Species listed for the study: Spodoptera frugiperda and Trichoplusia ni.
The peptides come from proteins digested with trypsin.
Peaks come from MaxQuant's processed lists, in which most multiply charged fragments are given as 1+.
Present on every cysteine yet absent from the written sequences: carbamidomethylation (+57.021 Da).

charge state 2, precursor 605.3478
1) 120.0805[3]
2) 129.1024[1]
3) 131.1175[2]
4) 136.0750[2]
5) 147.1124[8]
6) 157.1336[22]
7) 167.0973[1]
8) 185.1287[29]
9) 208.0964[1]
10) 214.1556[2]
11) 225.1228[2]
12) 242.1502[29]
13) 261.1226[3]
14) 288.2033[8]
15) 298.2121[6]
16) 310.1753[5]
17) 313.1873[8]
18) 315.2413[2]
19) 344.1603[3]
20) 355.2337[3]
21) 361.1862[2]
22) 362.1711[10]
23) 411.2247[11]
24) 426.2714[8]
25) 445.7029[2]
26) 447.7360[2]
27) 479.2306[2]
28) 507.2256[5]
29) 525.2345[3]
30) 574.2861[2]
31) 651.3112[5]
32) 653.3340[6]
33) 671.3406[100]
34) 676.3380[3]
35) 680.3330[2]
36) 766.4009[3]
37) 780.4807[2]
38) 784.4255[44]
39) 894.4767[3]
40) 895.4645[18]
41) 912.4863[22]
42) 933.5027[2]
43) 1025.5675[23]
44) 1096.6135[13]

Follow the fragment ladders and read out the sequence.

Precursor at m/z 605.3478 and 2+, hence neutral mass 1208.681 Da.

Take water plus a proton (19.018) as the start and read the y series from the C-terminus:
y1 147.1124: +128.0946 = K
y2 310.1753: +163.0629 = Y
y3 411.2247: +101.0494 = T
y4 574.2861: +163.0614 = Y
y5 671.3406: +97.0545 = P
y6 784.4255: +113.0849 = L/I
y7 912.4863: +128.0608 = Q
y8 1025.5675: +113.0812 = L/I
y9 1096.6135: +71.0460 = A
Subtracting the last y ion from MH+: 113.07 = L/I

In the b series, reading runs from the N-terminus and begins at a proton (1.007):
b2 185.1287: +184.1214 = a gap that could be A + L/I
b3 298.2121: +113.0834 = L/I
b4 426.2714: +128.0593 = Q

The peptide assignment is LALQIPYTYK, for which the calculated mass is 1208.681 Da. The mass differences alone cannot distinguish L from I.

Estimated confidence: 99%
Peaks accounted for: y(1)-H2O = 129.1024 | Y immonium = 136.0750 | y(1) = 147.1124 | a(2) = 157.1336 | b(2) = 185.1287 | internal LQ-CO = 214.1556 | internal LQ = 242.1502 | internal PY = 261.1226 | b(3) = 298.2121 | y(2) = 310.1753 | internal ALQ = 313.1873 | internal PYT-H2O = 344.1603 | internal LQI = 355.2337 | internal PYT = 362.1711 | y(3) = 411.2247 | b(4) = 426.2714 | y(7)-H2O²⁺ = 447.7360 | internal PYTY = 525.2345 | y(4) = 574.2861 | y(5)-H2O = 653.3340 | y(5) = 671.3406 | y(6) = 784.4255 | y(7)-H2O = 894.4767 | y(7)-NH3 = 895.4645 | y(7) = 912.4863 | y(8) = 1025.5675 | y(9) = 1096.6135